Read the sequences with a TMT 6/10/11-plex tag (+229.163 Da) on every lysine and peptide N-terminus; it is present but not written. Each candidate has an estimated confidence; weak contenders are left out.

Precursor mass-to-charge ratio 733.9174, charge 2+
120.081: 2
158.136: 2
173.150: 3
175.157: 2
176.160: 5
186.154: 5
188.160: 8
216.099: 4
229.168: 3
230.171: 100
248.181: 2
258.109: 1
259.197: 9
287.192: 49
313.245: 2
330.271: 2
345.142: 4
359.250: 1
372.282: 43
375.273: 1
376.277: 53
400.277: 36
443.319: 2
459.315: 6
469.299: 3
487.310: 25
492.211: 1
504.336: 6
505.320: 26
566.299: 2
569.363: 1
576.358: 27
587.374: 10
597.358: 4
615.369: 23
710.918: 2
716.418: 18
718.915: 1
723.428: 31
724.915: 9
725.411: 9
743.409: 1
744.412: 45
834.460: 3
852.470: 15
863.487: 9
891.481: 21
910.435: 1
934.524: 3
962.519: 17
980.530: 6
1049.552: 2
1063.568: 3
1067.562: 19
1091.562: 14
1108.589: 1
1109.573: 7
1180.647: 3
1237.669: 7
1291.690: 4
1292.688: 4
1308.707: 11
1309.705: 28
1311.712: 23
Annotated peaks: 376.277 [y1 +K]; 505.320 [y2 +E]; 576.358 [y3 +A]; 723.428 [y4 +F]; 852.470 [y5 +E]; 980.530 [y6 +Q]; 1067.562 [y7 +S]; 1180.647 [y8 +I]; 287.192 [b1 +G]; 400.277 [b2 +I]; 487.310 [b3 +S]; 615.369 [b4 +Q]; 744.412 [b5 +E]; 891.481 [b6 +F]; 962.519 [b7 +A]; 1091.562 [b8 +E]; 359.250 [y1-NH3]; 834.460 [y5-H2O]; 1049.552 [y7-H2O]; 469.299 [b3-H2O]; 597.358 [b4-H2O]; 259.197 [a1]; 372.282 [a2]; 459.315 [a3]; 587.374 [a4]; 716.418 [a5]; 863.487 [a6]; 934.524 [a7]; 1063.568 [a8]; 724.915 [parent-H2O++]; 725.411 [parent-NH3++]; 216.099 [internal SQ]; 258.109 [internal QE]; 345.142 [internal SQE]; 492.211 [internal SQEF]; 120.081 [imm. F]; 230.171 [tag ion]
What it could be:
  GISQEFAEK	high
Molecular formula: C60[13C]8H109N13[15N]2O20; Calculated mass: 1465.8182 Da; Cleavages seen: 8 of 8; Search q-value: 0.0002; Neutral mass: 1465.820 Da

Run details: Sample species: Drosophila melanogaster. The sample: run type: fraction series; strain: w1118; material: thorax (skeletal muscle), male; mixed conditions: age 1 week and 8 weeks; fraction: 14. Protease for the digest: trypsin. How were the spectra acquired? On Orbitrap Fusion, using HCD.